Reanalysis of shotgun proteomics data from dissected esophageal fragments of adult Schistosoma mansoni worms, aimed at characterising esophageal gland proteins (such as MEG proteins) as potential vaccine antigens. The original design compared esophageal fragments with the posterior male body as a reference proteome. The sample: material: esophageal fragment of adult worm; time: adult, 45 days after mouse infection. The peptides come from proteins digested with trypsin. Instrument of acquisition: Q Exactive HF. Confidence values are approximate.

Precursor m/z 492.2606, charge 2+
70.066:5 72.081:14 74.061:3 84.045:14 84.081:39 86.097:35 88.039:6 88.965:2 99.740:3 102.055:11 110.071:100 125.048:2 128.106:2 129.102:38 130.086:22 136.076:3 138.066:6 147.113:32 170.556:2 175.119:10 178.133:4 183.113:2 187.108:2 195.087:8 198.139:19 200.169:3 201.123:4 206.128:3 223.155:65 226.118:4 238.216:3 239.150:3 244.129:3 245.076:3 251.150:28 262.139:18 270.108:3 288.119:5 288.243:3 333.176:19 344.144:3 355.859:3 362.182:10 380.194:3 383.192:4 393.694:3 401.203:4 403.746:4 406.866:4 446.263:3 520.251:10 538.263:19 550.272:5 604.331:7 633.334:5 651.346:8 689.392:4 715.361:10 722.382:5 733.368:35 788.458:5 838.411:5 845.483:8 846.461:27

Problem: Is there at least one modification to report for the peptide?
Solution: Negative.

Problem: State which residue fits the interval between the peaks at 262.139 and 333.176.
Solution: Peak-to-peak difference 71.037; matches alanine (A), residue mass 71.037.

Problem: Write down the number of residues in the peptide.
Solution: The peptide is 9 residues long.

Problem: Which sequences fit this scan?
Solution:
* HIEGTIADK (0.99)

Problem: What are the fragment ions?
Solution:
- immonium T, 74.06
- immonium E-H2O, 84.05
- immonium K-NH3, 84.08
- immonium L/I, 86.10
- immonium D, 88.04
- immonium E, 102.06
- immonium H, 110.07
- y1-H2O, 129.10
- y1-NH3, 130.09
- y1, 147.11
- a2, 223.16
- y2-H2O, 244.13
- b2, 251.15
- y2, 262.14
- EGT-H2O internal, 270.11
- EGT internal, 288.12
- y3, 333.18
- b3-H2O, 362.18
- b3, 380.19
- IEGT internal, 401.20
- y4, 446.26
- b5-H2O, 520.25
- b5, 538.26
- y6, 604.33
- b6-H2O, 633.33
- b6, 651.35
- y7-H2O, 715.36
- b7, 722.38
- y7, 733.37
- y8, 846.46